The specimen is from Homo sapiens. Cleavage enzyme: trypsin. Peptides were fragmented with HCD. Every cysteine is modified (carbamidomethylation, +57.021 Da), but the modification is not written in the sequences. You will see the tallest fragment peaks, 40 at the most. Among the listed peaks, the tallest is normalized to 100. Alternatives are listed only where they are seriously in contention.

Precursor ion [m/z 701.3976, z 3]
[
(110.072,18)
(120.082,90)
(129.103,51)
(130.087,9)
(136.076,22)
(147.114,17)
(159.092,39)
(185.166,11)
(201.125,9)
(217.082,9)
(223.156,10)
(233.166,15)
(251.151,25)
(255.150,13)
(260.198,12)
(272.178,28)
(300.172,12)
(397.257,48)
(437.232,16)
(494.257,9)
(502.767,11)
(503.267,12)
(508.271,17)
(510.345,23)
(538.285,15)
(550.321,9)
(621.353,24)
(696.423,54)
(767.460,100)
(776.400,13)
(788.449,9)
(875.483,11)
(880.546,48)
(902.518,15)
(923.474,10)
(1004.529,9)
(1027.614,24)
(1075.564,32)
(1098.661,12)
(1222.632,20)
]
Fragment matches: [(110.072, "immonium H"), (120.082, "immonium F"), (129.103, "y1-18"), (130.087, "y1-17"), (147.114, "y1"), (159.092, "immonium W"), (217.082, "internal SE"), (223.156, "internal IH-28"), (251.151, "internal IH"), (260.198, "y2"), (272.178, "a2"), (300.172, "b2"), (397.257, "y3"), (437.232, "internal WIH"), (494.257, "b8-17^2"), (502.767, "b8^2"), (503.267, "b8^2 13C"), (508.271, "internal AWIH"), (510.345, "y4"), (538.285, "b9^2"), (696.423, "y5"), (767.460, "y6"), (788.449, "b6"), (875.483, "b7"), (880.546, "y7"), (1004.529, "b8"), (1027.614, "y8"), (1075.564, "b9"), (1098.661, "y9"), (1222.632, "b10")]
ID: WLKVNFSEAFIAWIHIK
Confidence: 99%
Not ruled out: none
Theoretical neutral mass: 2101.1513 Da
Backbone bonds with an ion: 12 of 16
Measured neutral mass: 2101.171 Da
Order not fixed by the main ion series: W1-L2, K3-F6